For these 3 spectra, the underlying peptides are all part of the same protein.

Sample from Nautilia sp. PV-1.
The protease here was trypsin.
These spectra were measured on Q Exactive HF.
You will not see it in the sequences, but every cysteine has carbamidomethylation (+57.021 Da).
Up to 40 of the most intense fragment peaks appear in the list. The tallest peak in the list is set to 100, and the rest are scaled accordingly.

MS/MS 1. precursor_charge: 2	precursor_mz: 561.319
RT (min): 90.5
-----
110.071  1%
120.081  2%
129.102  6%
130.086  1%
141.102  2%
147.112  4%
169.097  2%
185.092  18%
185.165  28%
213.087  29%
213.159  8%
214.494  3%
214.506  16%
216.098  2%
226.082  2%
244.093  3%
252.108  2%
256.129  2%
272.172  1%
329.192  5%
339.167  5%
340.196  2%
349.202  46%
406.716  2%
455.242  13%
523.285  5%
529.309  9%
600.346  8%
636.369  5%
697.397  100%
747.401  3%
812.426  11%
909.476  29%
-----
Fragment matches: 272.172 (y2+) | 329.192 (y3+) | 529.309 (y5+) | 600.346 (y6+) | 697.397 (y7+) | 349.202 (y7++) | 812.426 (y8+) | 406.716 (y8++) | 909.476 (y9+) | 455.242 (y9++) | 213.159 (b2+) | 340.196 (y7-H2O++) | 185.165 (a2+) | 141.102 (int(PA-CO)) | 169.097 (int(PA)) | 185.092 (int(PD-CO)) | 213.087 (int(PD)) | 256.129 (int(PAS)) | 523.285 (int(PASLGP))
Candidate sequences:
#1 VLPDPASLGPR: 99%

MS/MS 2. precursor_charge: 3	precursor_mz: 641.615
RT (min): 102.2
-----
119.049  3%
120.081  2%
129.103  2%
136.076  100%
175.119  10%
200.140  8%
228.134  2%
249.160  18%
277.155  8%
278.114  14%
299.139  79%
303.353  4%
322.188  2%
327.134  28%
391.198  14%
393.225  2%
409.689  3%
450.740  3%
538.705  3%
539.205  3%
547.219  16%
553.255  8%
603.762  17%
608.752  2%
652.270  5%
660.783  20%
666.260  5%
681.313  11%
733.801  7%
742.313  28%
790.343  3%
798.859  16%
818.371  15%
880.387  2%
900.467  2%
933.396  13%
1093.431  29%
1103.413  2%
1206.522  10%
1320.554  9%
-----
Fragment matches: 175.119 (y1+) | 322.188 (y2+) | 393.225 (y3+) | 553.255 (y4+) | 681.313 (y5+) | 818.371 (y6+) | 409.689 (y6++) | 933.396 (y7+) | 1093.431 (y8+) | 547.219 (y8++) | 1206.522 (y9+) | 603.762 (y9++) | 1320.554 (y10+) | 660.783 (y10++) | 742.313 (y11++) | 798.859 (y12++) | 880.387 (y13++) | 327.134 (b2+) | 538.705 (y8-NH3++) | 652.270 (y10-NH3++) | 733.801 (y11-NH3++) | 790.343 (y12-NH3++) | 299.139 (a2+) | 200.140 (int(NI-CO)) | 228.134 (int(NI)) | 249.160 (int(YI-CO)) | 277.155 (int(YI)) | 278.114 (int(YN)) | 391.198 (int(IYN)) | 120.081 (Imm-F) | 136.076 (Imm-Y) | 539.205 (y8-NH3++ isotope)
Candidate sequences:
#1 YYIYNICDHQCAFR: 99%

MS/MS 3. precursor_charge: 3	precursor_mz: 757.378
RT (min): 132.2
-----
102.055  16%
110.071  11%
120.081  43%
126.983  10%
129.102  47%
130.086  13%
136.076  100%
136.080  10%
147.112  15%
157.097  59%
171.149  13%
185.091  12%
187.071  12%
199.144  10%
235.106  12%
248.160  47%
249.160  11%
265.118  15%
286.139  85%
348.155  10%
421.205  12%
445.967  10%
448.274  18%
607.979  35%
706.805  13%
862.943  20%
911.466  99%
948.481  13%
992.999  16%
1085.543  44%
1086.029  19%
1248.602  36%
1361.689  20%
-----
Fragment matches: 147.112 (y1+) | 248.160 (y2+) | 448.274 (y4+) | 948.481 (y8+) | 1085.543 (y9+) | 1248.602 (y10+) | 1361.689 (y11+) | 862.943 (y14++) | 911.466 (y15++) | 992.999 (y16++) | 1086.029 (y18++) | 157.097 (b2+) | 286.139 (b3+) | 130.086 (y1-NH3+) | 129.102 (a2+) | 185.091 (int(PS)) | 187.071 (int(GE)) | 348.155 (int(YPS)) | 102.055 (Imm-E) | 110.071 (Imm-H) | 136.076 (Imm-Y)
Candidate sequences:
#1 VGEYPSYLLYHEELESLTK: 99%

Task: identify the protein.
Saccharopine dehydrogenase (lys, B9L7P0, Nautilia profundicola).

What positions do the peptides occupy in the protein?
VGEYPSYLLYHEELESLTK (221-239), VLPDPASLGPR (292-302), YYIYNICDHQCAFR (324-337).

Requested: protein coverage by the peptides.
In residues: 44 of 405, or 11%.